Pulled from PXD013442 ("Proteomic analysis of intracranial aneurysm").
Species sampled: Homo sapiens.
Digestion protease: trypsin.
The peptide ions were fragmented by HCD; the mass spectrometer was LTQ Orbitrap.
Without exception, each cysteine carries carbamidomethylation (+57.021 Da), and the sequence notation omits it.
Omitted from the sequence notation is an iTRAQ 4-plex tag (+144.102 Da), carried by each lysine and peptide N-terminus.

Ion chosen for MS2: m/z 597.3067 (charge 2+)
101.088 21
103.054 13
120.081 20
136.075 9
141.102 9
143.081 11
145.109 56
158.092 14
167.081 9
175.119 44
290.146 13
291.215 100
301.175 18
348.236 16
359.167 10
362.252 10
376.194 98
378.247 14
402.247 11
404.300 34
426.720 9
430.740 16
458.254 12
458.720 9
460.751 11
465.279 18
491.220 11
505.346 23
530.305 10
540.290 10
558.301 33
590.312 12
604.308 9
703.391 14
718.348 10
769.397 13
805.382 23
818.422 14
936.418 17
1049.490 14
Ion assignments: 145.109 cleaved tag, 158.092 y1-NH3, 175.119 y1, 359.167 y3-NH3, 376.194 y3, 458.254 b3-H2O, 491.220 y4, 590.312 b4, 604.308 y5, 703.391 b5, 718.348 y6, 805.382 y7, 818.422 b6, 936.418 y8
Putative peptide: LMSNLDSNR (0.99)
Modifications: only the fixed ones
Molecular formula: C45[13C]3H84N15[15N]O17S
Mass error: -0.3 ppm
Intensity explained: 42%
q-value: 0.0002
Protein: Protein S100-A4 (S100A4, P26447)
Position in protein: 58-66
Taxon: Homo sapiens
Order taken from the database: S7-N8